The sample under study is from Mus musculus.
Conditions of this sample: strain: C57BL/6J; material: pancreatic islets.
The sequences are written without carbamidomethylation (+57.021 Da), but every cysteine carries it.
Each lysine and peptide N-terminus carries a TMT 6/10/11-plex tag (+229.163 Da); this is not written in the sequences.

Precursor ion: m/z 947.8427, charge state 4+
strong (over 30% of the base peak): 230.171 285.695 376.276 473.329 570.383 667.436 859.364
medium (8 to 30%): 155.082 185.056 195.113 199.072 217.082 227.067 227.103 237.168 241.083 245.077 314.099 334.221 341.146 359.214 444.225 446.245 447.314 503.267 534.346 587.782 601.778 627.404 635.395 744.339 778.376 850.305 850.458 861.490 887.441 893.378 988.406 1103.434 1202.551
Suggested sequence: not identified
Measured neutral mass: 3787.342 Da